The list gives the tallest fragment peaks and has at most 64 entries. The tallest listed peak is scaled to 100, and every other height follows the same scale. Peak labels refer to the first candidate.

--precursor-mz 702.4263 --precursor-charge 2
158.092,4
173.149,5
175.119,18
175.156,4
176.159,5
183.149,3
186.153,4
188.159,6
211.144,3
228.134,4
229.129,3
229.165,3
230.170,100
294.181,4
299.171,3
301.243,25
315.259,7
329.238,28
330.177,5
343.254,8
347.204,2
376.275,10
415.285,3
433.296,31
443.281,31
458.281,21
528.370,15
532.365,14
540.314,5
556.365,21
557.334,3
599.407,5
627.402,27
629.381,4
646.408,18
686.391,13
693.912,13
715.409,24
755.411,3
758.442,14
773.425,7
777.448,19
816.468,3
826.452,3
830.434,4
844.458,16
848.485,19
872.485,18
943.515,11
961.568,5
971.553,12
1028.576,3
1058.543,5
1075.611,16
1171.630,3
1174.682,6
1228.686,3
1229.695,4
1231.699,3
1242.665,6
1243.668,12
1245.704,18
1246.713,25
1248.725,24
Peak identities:
* 376.275 = y1 +K[TMT6plex]
* 433.296 = y2 +G
* 532.365 = y3 +V
* 646.408 = y4 +N
* 777.448 = y5 +M
* 848.485 = y6 +A
* 961.568 = y7 +L
* 1075.611 = y8 +N
* 329.238 = b1 +[TMT6plex]-V
* 443.281 = b2 +N
* 556.365 = b3 +L
* 627.402 = b4 +A
* 758.442 = b5 +M
* 872.485 = b6 +N
* 971.553 = b7 +V
* 1028.576 = b8 +G
* 629.381 = y4-NH3
* 301.243 = a1
* 415.285 = a2
* 528.370 = a3
* 599.407 = a4
* 693.912 = precursor-NH3++
* 228.134 = NL internal
* 299.171 = NLA internal
* 230.170 = tag ion
Match: [TMT6plex]-VNLAMNVGK[TMT6plex]
How sure: 0.99
Modifications: a TMT 6/10/11-plex tag on the N-terminus and a TMT 6/10/11-plex tag on K9
Molecular formula: C56[13C]8H112N14[15N]2O16S
Monoisotopic mass: 1402.8372 Da
Precursor mass error: +0.6 ppm
Explained intensity: 60%
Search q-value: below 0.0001
Neutral mass: 1402.838 Da
Order taken from the database: none

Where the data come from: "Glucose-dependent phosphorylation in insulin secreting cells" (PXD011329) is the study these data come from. The analysed material came from Rattus norvegicus. The sample: strain: INS-1E; material: cell lysate; medium: Krebs-Ringer bicarbonate HEPES buffer; multiplexed conditions: high glucose 16.7 mM and low glucose 2.5 mM at 5, 30 and 60 min. Peptides were produced with trypsin as the protease. Instrument | LTQ Orbitrap Elite.